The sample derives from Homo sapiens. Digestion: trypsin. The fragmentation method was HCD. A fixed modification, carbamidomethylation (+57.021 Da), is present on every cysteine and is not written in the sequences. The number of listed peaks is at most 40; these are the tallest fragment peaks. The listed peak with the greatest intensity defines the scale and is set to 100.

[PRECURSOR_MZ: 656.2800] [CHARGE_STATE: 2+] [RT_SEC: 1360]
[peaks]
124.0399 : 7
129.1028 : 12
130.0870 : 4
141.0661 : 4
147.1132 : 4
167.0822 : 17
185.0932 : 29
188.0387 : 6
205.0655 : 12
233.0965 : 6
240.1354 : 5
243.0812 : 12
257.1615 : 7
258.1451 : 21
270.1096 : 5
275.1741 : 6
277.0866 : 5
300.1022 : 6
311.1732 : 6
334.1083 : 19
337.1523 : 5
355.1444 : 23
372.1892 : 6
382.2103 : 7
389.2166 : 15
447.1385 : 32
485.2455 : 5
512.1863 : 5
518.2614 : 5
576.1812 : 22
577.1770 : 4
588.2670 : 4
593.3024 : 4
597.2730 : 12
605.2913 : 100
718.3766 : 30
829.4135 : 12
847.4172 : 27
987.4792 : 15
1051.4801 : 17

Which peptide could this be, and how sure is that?
EMGM[Oxidation]EISENQK
How sure: probable

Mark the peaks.
129.1028: y1-H2O
130.0870: y1-NH3
147.1132: y1
205.0655: GM[Oxidation] internal
233.0965: a2
243.0812: b2-H2O
257.1615: y2-H2O
258.1451: y2-NH3
275.1741: y2
277.0866: M[Oxidation]E internal
300.1022: b3-H2O
334.1083: GM[Oxidation]E internal
372.1892: y3-NH3
389.2166: y3
447.1385: b4-H2O
518.2614: y4
576.1812: b5-H2O
588.2670: y5-NH3
605.2913: y5
718.3766: y6
829.4135: y7-H2O
847.4172: y7
987.4792: y9-CH4SO
1051.4801: y9